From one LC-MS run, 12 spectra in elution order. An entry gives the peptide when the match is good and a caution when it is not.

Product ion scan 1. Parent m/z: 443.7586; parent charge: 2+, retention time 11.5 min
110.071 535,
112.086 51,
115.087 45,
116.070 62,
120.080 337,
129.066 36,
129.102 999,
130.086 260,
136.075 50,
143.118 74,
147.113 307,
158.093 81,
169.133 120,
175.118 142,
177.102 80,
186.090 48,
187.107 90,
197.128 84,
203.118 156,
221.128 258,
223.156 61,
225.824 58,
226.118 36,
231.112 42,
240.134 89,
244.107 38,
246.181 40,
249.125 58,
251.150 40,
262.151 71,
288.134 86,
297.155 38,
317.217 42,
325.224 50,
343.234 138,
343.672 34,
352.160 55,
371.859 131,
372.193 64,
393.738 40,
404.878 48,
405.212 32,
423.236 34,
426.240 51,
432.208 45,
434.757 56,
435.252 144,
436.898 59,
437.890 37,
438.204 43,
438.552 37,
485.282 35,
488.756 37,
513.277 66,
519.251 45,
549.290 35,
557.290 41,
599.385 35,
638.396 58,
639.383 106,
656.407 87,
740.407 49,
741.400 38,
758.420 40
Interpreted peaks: 147.11 -> y1, 246.18 -> y2, 343.23 -> y3, 599.39 -> y5, 656.41 -> y6, 231.11 -> b2, 288.13 -> b3, 740.41 -> b7, 129.10 -> y1-H2O, 130.09 -> y1-NH3, 325.22 -> y3-H2O, 639.38 -> y6-NH3, 203.12 -> a2, 434.76 -> p-H2O^2, 120.08 -> imm. F
Possible peptides:
  T[Dehydrated]FGQKPVK, 90%

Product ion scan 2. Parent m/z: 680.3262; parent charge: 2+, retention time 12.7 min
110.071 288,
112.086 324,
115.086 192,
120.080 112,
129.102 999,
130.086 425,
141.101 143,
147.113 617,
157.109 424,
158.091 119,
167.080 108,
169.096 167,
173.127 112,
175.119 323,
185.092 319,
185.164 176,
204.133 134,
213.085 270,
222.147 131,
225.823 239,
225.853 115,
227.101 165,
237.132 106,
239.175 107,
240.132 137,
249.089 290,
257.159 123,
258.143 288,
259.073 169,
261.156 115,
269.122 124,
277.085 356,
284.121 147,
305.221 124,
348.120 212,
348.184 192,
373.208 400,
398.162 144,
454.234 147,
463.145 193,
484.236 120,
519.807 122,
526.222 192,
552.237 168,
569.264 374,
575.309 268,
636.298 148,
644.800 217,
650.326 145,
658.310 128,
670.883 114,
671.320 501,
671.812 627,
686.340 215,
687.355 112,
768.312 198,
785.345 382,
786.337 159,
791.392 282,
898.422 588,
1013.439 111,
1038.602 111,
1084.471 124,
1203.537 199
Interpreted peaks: 575.31 -> y5, 791.39 -> y7, 1203.54 -> y11, 454.23 -> b4, 569.26 -> b5, 785.35 -> b7, 237.13 -> b2-NH3, 552.24 -> b5-NH3, 768.31 -> b7-NH3, 671.32 -> p-H2O^2, 671.81 -> p-NH3^2, 112.09 -> imm. R-NH3
Possible peptides:
  RPAEDTDRETVA, 70%

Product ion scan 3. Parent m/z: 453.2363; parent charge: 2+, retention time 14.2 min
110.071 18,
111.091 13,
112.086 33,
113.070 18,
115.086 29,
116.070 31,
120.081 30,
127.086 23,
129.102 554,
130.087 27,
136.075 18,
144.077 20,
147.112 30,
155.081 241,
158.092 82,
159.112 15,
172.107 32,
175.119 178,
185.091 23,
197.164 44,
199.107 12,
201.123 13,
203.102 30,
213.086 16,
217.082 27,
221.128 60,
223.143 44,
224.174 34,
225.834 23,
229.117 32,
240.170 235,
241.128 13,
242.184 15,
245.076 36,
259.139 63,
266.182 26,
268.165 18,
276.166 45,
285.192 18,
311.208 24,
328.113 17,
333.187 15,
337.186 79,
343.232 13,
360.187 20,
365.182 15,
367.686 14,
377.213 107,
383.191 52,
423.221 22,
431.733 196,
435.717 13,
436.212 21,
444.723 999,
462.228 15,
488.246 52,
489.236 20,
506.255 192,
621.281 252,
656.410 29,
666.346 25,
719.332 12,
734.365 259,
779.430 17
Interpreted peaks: 175.12 -> y1, 276.17 -> y2, 377.21 -> y3, 506.26 -> y4, 621.28 -> y5, 734.37 -> y6, 367.69 -> y6^2, 172.11 -> b1, 285.19 -> b2, 158.09 -> y1-NH3, 259.14 -> y2-NH3, 360.19 -> y3-NH3, 488.25 -> y4-H2O, 268.17 -> b2-NH3, 383.19 -> b3-NH3, 444.72 -> p-NH3^2, 185.09 -> internal TT-H2O, 201.12 -> internal LD-CO, 203.10 -> internal TT, 217.08 -> internal DE-CO, 229.12 -> internal LD, 245.08 -> internal DE, 112.09 -> imm. R-NH3
Possible peptides:
  [Carbamyl]-KLDETTR, 90%

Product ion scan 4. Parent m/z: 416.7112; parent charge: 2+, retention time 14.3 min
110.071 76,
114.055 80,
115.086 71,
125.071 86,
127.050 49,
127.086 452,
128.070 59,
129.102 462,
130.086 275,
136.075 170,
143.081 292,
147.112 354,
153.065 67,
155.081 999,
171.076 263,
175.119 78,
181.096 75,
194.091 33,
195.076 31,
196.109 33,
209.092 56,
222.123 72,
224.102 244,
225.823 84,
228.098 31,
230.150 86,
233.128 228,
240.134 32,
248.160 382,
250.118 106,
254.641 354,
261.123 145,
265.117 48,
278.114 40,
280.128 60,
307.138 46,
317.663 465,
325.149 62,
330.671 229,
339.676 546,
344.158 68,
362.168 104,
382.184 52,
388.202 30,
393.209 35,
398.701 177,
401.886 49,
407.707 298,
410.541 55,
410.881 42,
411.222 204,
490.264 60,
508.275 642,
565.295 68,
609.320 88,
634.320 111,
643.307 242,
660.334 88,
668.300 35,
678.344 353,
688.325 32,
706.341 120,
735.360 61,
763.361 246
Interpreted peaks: 147.11 -> y1, 248.16 -> y2, 411.22 -> y3, 508.28 -> y4, 254.64 -> y4^2, 609.32 -> y5, 678.34 -> y6, 339.68 -> y6^2, 388.20 -> y7^2, 155.08 -> b2, 224.10 -> b3, 325.15 -> b4, 129.10 -> y1-H2O, 130.09 -> y1-NH3, 230.15 -> y2-H2O, 393.21 -> y3-H2O, 490.26 -> y4-H2O, 660.33 -> y6-H2O, 330.67 -> y6-H2O^2, 307.14 -> b4-H2O, 668.30 -> b7-H2O, 127.09 -> a2, 196.11 -> a3, 407.71 -> p-H2O^2, 143.08 -> internal S[Dehydrated]T-CO, 153.07 -> internal S[Dehydrated]T-H2O, 171.08 -> internal S[Dehydrated]T, 233.13 -> internal PY-CO, 261.12 -> internal PY, 265.12 -> internal YT, 344.16 -> internal TPY-H2O, 362.17 -> internal TPY, 136.08 -> imm. Y
Possible peptides:
  GPS[Dehydrated]TPYTK, 80%
  GPST[Dehydrated]PYTK, 5%
The site of the modification is ambiguous.

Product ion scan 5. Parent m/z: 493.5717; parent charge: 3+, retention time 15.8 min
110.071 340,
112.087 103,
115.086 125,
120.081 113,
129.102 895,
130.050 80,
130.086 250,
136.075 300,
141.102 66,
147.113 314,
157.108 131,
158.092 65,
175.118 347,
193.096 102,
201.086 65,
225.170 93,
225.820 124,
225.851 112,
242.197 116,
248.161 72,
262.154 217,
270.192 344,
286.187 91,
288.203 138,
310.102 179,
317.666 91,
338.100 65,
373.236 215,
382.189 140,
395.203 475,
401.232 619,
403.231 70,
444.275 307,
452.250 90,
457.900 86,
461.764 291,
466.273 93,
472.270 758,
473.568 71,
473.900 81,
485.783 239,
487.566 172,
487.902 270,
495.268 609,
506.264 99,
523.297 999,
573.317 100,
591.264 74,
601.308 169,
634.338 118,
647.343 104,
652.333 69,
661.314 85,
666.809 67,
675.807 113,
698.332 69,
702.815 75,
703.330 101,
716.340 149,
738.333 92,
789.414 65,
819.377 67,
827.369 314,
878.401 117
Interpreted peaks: 147.11 -> y1, 466.27 -> y3, 523.30 -> y4, 262.15 -> y4^2, 652.33 -> y5, 382.19 -> y6^2, 878.40 -> y7, 270.19 -> b2, 401.23 -> b3, 472.27 -> b4, 601.31 -> b5, 716.34 -> b6, 827.37 -> b7, 666.81 -> b11^2, 129.10 -> y1-H2O, 130.09 -> y1-NH3, 286.19 -> y2-NH3, 506.26 -> y4-NH3, 634.34 -> y5-H2O, 317.67 -> y5-H2O^2, 698.33 -> b6-H2O, 242.20 -> a2, 373.24 -> a3, 444.28 -> a4, 573.32 -> a5, 487.57 -> p-H2O^3, 487.90 -> p-NH3^3, 201.09 -> internal AE, 112.09 -> imm. R-NH3, 136.08 -> imm. Y
Possible peptides:
  RLMAEDE[Dehydrated]EGYRK, 80%
  RLMAEDEE[Dehydrated]GYRK, 5%
The site of the modification is ambiguous.

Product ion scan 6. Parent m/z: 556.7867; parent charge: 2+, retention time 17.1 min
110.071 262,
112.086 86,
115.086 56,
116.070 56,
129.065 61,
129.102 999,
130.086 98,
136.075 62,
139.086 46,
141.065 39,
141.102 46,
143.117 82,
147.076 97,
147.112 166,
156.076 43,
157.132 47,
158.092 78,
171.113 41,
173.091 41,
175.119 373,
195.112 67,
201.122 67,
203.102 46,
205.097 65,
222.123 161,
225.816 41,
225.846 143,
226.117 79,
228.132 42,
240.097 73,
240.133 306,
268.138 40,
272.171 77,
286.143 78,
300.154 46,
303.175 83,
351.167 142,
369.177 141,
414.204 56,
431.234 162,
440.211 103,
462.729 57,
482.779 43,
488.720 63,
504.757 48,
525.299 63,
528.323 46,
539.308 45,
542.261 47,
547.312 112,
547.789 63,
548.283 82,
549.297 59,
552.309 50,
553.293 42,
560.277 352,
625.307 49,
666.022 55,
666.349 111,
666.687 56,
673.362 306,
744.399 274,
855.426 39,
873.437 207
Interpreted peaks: 175.12 -> y1, 303.18 -> y2, 431.23 -> y3, 560.28 -> y4, 673.36 -> y5, 744.40 -> y6, 873.44 -> y7, 240.13 -> b2, 369.18 -> b3, 440.21 -> b4, 553.29 -> b5, 158.09 -> y1-NH3, 414.20 -> y3-NH3, 542.26 -> y4-H2O, 855.43 -> y7-H2O, 222.12 -> b2-H2O, 351.17 -> b3-H2O, 525.30 -> a5, 547.79 -> p-H2O^2, 112.09 -> imm. R-NH3
Possible peptides:
  E[Dehydrated]KEALEQQR, 85%

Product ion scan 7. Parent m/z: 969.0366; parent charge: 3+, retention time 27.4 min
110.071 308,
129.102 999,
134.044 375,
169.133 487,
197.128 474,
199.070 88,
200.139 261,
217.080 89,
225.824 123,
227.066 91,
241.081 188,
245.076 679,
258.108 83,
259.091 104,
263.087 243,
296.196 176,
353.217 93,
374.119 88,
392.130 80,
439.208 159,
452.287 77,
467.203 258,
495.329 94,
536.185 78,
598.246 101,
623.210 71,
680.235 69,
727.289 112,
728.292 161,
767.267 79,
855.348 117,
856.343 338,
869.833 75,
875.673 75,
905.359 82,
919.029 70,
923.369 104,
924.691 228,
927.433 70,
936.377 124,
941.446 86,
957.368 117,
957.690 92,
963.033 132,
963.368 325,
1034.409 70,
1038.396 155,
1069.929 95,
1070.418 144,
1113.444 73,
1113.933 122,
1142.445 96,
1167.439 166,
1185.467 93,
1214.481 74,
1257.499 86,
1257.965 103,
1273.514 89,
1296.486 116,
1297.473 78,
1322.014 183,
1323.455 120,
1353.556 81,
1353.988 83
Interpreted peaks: 134.04 -> y1, 263.09 -> y2, 392.13 -> y3, 536.19 -> y5, 623.21 -> y6, 680.24 -> y7, 767.27 -> y8, 923.37 -> y9, 1038.40 -> y10, 1167.44 -> y11, 1296.49 -> y12, 200.14 -> b2, 495.33 -> b5, 927.43 -> b9, 869.83 -> b15^2, 1069.93 -> b18^2, 1113.44 -> b19^2, 1185.47 -> b21^2, 1257.50 -> b23^2, 1322.01 -> b24^2, 245.08 -> y2-H2O, 374.12 -> y3-H2O, 905.36 -> y9-H2O, 936.38 -> p-H3PO4^3, 963.03 -> p-H2O^3, 963.37 -> p-NH3^3, 296.20 -> internal PVV
Possible peptides:
  AKPVVSDDDS[Phospho]EEEQEEDRSGSGSEED, 75%
  AKPVVS[Phospho]DDDSEEEQEEDRSGSGSEED, 15%
The site of the modification is ambiguous.

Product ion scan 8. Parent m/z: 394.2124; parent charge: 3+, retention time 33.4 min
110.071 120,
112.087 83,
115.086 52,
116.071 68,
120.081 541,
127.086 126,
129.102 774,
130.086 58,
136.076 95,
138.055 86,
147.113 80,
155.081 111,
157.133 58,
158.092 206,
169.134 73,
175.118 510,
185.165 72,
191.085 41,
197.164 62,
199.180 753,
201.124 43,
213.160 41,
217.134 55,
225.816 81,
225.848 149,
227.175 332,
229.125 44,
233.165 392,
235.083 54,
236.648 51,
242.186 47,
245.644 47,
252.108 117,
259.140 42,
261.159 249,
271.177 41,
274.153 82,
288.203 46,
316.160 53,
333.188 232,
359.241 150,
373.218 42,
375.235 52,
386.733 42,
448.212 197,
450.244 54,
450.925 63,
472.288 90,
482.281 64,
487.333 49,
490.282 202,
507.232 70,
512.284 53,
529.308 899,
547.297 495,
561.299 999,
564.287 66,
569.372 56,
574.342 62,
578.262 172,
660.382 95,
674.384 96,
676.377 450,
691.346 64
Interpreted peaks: 175.12 -> y1, 288.20 -> y2, 359.24 -> y3, 490.28 -> y4, 245.64 -> y4^2, 373.22 -> y7^2, 252.11 -> b2, 507.23 -> b5, 578.26 -> b6, 691.35 -> b7, 158.09 -> y1-NH3, 271.18 -> y2-NH3, 235.08 -> b2-NH3, 110.07 -> imm. H, 112.09 -> imm. R-NH3
Possible peptides:
  NHPSAALMALR, 99%

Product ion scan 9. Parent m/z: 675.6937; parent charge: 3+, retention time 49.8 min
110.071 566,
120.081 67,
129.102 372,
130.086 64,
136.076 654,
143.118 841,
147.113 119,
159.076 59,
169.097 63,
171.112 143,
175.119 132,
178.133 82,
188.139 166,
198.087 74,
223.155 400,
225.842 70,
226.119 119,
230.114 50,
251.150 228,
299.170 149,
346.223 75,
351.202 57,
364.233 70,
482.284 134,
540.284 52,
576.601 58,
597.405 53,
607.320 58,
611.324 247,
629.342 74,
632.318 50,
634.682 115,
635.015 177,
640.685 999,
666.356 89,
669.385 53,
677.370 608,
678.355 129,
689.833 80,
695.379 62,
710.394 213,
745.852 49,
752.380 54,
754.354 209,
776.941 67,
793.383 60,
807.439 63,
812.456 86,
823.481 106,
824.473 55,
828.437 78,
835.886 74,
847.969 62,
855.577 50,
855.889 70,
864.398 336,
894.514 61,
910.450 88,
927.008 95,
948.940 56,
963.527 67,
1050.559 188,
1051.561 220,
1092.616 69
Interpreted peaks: 147.11 -> y1, 351.20 -> y3, 807.44 -> y7, 963.53 -> y9, 1050.56 -> y10, 171.11 -> b2, 129.10 -> y1-H2O, 130.09 -> y1-NH3, 828.44 -> b8-H2O, 143.12 -> a2, 120.08 -> imm. F, 1051.56 -> y10+i
Possible peptides:
  LGM[Oxidation]TTGRLQSGVNTLQGFK isolated at M+1, 70%

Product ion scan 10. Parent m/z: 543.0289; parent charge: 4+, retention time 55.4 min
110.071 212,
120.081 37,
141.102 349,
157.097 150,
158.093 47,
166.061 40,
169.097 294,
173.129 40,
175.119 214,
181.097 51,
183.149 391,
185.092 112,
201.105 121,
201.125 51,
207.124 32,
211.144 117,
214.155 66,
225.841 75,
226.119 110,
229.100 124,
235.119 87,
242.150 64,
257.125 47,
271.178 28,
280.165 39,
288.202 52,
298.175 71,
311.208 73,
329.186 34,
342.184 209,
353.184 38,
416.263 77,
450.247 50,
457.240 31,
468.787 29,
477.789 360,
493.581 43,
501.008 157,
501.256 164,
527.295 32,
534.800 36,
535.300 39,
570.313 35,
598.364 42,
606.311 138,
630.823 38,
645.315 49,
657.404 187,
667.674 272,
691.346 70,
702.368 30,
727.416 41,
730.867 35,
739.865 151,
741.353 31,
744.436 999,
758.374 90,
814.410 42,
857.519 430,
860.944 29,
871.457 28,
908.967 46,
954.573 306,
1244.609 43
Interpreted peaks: 175.12 -> y1, 450.25 -> y3, 758.37 -> y6, 871.46 -> y7, 1244.61 -> y11, 691.35 -> y12^2, 739.87 -> y13^2, 493.58 -> y13^3, 908.97 -> y17^2, 606.31 -> y17^3, 667.67 -> y19^3, 501.01 -> y19^4, 169.10 -> b2, 353.18 -> b4, 158.09 -> y1-NH3, 741.35 -> y6-NH3, 730.87 -> y13-H2O^2, 141.10 -> a2, 226.12 -> internal PAG, 242.15 -> internal AGI, 110.07 -> imm. H, 120.08 -> imm. F, 501.26 -> y19^4+i
Possible peptides:
  PAPSPAGIPHGSQTIGNHFQR, 90%

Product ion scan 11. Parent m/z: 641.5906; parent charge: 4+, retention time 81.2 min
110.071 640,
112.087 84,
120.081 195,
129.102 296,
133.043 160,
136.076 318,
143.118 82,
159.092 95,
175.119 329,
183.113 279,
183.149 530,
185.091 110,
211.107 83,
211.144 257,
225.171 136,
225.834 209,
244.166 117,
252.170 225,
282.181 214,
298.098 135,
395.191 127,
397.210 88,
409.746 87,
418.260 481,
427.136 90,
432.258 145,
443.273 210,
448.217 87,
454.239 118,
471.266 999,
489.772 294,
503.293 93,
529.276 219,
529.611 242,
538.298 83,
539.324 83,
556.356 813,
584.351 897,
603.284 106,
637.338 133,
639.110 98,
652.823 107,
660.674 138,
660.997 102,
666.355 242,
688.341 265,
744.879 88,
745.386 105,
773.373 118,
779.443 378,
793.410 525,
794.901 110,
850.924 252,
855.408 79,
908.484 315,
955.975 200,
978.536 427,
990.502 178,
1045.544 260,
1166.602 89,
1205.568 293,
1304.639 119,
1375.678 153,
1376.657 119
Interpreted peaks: 175.12 -> y1, 503.29 -> y4, 666.36 -> y5, 779.44 -> y6, 908.48 -> y7, 1045.54 -> y8, 1205.57 -> y9, 603.28 -> y9^2, 1304.64 -> y10, 652.82 -> y10^2, 1375.68 -> y11, 688.34 -> y11^2, 744.88 -> y12^2, 793.41 -> y13^2, 529.28 -> y13^3, 850.92 -> y14^2, 990.50 -> y17^2, 660.67 -> y17^3, 471.27 -> b4, 584.35 -> b5, 432.26 -> b8^2, 978.54 -> b9, 489.77 -> b9^2, 538.30 -> b10^2, 454.24 -> b4-NH3, 443.27 -> a4, 556.36 -> a5, 637.34 -> p-NH3^4, 183.11 -> internal T[Dehydrated]V, 183.15 -> internal LP-CO, 211.14 -> internal LP, 282.18 -> internal PIA, 298.10 -> internal C[Carbamidomethyl]H, 395.19 -> internal PT[Dehydrated]VD, 397.21 -> internal DPIA, 427.14 -> internal C[Carbamidomethyl]HE, 110.07 -> imm. H, 112.09 -> imm. R-NH3, 133.04 -> imm. C(cam), 136.08 -> imm. Y, 529.61 -> y13^3+i, 745.39 -> y12^2+i
Possible peptides:
  RLSNLPT[Dehydrated]VDPIAVC[Carbamidomethyl]HELYNTIR, 85%

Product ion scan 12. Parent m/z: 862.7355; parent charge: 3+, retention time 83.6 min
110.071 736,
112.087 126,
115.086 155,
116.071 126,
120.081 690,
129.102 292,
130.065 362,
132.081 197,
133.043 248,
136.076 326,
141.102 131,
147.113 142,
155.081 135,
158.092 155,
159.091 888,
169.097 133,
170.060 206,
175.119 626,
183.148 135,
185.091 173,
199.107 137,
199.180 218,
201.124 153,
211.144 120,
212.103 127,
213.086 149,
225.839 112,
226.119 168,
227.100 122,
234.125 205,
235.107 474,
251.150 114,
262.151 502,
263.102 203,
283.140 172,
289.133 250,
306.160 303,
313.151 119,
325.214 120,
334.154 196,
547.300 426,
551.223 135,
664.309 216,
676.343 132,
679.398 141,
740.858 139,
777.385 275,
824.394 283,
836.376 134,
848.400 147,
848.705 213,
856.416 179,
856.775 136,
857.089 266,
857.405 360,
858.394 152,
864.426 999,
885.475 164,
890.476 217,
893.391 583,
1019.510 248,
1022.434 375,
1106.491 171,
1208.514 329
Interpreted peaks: 175.12 -> y1, 262.15 -> y2, 551.22 -> y4, 664.31 -> y5, 777.39 -> y6, 890.48 -> y7, 740.86 -> y12^2, 824.39 -> y20^3, 263.10 -> b2, 1106.49 -> b9, 158.09 -> y1-NH3, 858.39 -> b7-H2O, 235.11 -> a2, 112.09 -> imm. R-NH3, 120.08 -> imm. F, 133.04 -> imm. C(cam)
Possible peptides:
  DFLSC[Carbamidomethyl]RPTEIPENDILLC[Carbamidomethyl]ESR and a sodium ion in place of a proton (+21.982 Da), position not fixed by the fragments, 40%

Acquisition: Sampled organism(s): Homo sapiens. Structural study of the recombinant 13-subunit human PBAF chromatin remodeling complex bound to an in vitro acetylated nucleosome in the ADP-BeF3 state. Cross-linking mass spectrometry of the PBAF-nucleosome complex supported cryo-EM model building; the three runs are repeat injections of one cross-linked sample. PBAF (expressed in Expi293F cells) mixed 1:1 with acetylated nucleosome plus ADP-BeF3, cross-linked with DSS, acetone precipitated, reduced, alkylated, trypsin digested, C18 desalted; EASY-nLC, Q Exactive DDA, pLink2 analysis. Digestion of the proteins employed trypsin. Note that the data were acquired on Q Exactive with HCD fragmentation.